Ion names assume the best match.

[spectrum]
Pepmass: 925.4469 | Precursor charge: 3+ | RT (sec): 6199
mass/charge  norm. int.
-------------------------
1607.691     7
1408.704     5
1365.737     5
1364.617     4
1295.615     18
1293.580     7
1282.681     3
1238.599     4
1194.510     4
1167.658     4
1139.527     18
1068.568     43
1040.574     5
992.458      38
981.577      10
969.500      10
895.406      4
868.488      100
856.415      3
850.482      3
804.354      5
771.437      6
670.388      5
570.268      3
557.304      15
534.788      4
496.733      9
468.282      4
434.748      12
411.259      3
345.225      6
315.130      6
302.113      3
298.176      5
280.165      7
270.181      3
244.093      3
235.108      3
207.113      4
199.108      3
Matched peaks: internal PT 199.11 | a2 207.11 | b2 235.11 | internal QD 244.09 | internal DW 302.11 | internal AQD 315.13 | y3 345.23 | y8++ 434.75 | y5 557.30 | y6 670.39 | y7 771.44 | b14++ 804.35 | y8-H2O 850.48 | y8 868.49 | y9 981.58 | y10 1167.66 | b10 1194.51 | y11 1282.68 | b11 1293.58 | b12 1364.62 | b14 1607.69
Peptide matches:
#1 YADGSFFDKYVAQDWLPTLPDVAR [fairly high]
Modifications: none
Molecular formula: C130H184N30O38
Error: -7.2 ppm
Intensity explained: 53%
Bond coverage: 12 of 23
Species: Paracoccus denitrificans
Probable second peptide in the scan: VQVREDELVPSLIGVFPGANWYER (3+), giving b7 856.42 | y7 895.41 | b8 969.50 | y8 992.46 | b9 1068.57 | y9 1139.53 | y10 1238.60 | y11 1295.62 | b12 1365.74 | y12 1408.70

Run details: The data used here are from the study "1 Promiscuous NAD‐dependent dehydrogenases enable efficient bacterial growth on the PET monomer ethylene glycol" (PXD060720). Species: Paracoccus denitrificans SD1. The sample: material: cells. Proteolytic enzyme: trypsin. Fragmentation by HCD; spectra measured on Orbitrap Exploris 480.